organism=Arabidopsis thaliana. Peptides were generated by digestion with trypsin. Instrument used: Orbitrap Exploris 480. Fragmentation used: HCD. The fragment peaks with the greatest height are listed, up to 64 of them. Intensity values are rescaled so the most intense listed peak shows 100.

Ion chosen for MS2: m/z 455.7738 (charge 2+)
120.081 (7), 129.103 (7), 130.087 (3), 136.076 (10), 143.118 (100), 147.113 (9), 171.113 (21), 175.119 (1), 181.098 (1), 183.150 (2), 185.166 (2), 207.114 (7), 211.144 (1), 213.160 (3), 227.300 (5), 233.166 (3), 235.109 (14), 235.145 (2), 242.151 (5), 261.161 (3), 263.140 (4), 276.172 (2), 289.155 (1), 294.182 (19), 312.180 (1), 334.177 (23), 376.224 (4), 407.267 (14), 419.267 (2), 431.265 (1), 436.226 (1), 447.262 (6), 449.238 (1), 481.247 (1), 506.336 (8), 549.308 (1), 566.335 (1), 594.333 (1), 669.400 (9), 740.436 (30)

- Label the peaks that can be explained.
  147.11 [y1] | 294.18 [y2] | 407.27 [y3] | 506.34 [y4] | 669.40 [y5] | 740.44 [y6] | 171.11 [b2] | 242.15 [b3] | 129.10 [y1-H2O] | 130.09 [y1-NH3] | 276.17 [y2-H2O] | 143.12 [a2] | 447.26 [p-NH3^2+] | 185.17 [internal-VL-CO] | 207.11 [internal-AY-CO] | 213.16 [internal-VL] | 233.17 [internal-LF-CO] | 235.11 [internal-AY] | 235.15 [internal-YV-CO] | 261.16 [internal-LF] | 263.14 [internal-YV] | 334.18 [internal-AYV] | 376.22 [internal-YVL] | 120.08 [imm(F)] | 136.08 [imm(Y)]

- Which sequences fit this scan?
  GIAYVLFK [confident, 99%]